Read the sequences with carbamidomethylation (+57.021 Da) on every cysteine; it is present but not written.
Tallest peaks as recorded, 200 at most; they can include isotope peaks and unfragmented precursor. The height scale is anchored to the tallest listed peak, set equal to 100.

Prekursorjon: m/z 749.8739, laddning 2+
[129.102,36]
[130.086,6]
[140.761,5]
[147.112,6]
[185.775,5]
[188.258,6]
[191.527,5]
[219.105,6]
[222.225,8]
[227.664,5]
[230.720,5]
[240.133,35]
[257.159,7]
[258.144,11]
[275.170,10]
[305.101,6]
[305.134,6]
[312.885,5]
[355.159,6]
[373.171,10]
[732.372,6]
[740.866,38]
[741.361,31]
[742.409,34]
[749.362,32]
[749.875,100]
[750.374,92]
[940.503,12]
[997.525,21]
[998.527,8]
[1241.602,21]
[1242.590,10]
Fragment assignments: 147.112 y1 +K; 275.170 y2 +Q; 742.409 y7; 940.503 y9 +PT; 997.525 y10 +G; 1241.602 y12 +DE; 258.144 b2 +EK; 373.171 b3 +D; 129.102 y1-H2O; 130.086 y1-NH3; 257.159 y2-H2O; 240.133 b2-H2O; 355.159 b3-H2O; 740.866 parent-H2O++; 749.875 parent++; 741.361 parent-H2O++ iso1; 750.374 parent++ iso1; 998.527 y10 iso1
Rank 1: EKDEGPTPGEAIQK (very strong, 99%)
Mods: none | Chemical formula: C63H103N17O25 | Monoisotopic mass: 1497.7311 Da | Share of listed intensity explained: 82% | Bonds covered: 7 of 13 | Protein match: Charged multivesicular body protein 4b (PSYICH_LOCUS11995, A0A9P0D8J9) | Organism: Psylliodes chrysocephalus | Observed mass: 1497.733 Da | Residues whose order the peaks leave open: E1-K2, P6-T7, P8-I12

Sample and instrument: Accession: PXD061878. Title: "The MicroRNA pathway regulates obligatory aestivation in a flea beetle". Species sampled: Psylliodes chrysocephalus. Sample conditions: material: whole body, adult females (pool of 4). Enzyme: trypsin. The fragmentation method was HCD, and the measurements were made on Q Exactive.